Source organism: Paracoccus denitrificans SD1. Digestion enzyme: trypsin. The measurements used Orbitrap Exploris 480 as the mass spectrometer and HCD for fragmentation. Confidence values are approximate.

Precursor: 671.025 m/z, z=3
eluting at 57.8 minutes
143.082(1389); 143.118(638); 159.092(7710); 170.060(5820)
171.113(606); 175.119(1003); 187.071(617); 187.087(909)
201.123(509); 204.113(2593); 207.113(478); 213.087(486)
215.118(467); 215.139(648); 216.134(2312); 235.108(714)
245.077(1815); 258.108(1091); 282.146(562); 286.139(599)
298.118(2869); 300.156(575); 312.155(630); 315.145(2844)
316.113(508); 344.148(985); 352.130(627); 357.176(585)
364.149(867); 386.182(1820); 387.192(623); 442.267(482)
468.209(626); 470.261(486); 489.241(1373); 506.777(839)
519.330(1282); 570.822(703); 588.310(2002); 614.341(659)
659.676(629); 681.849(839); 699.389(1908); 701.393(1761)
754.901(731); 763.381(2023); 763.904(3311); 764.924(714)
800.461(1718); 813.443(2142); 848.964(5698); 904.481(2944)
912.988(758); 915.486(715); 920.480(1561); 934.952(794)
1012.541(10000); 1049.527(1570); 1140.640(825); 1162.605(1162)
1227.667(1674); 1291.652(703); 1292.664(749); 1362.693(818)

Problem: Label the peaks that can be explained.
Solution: 175.119 y1 +R | 489.241 y4 +ANE | 588.310 y5 +V | 701.393 y6 +I | 800.461 y7 +V | 915.486 y8 +D | 1012.541 y9 +P | 506.777 y9++ | 1140.640 y10 +K | 570.822 y10++ | 1227.667 y11 +S | 614.341 y11++ | 699.389 y13++ +GL | 813.443 y15++ +VE | 848.964 y16++ +A | 912.988 y17++ +Q | 315.145 b2 +WQ | 386.182 b3 +A | 754.901 y14-H2O++ | 904.481 y17-NH3++ | 298.118 b2-NH3 | 1292.664 b12-H2O | 143.118 internal AV-CO | 171.113 internal AV | 187.071 internal EG | 201.123 internal LS | 213.087 internal PD | 216.134 internal SK | 282.146 internal AVE-H2O | 286.139 internal VEG | 300.156 internal AVE | 312.155 internal PDV | 357.176 internal AVEG | 159.092 W immonium

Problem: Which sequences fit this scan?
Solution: {"WQAVEGLSKPDVIVANER": "high"}

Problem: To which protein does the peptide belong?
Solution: Cupin type-2 domain-containing protein (Pden_3794, A1B8L6), residues 146 to 163.

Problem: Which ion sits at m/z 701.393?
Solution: At m/z 701.393 the ion is y6, which denotes the last 6 residues (IVANER), charge 1+.

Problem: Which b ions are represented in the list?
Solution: b2 and b3.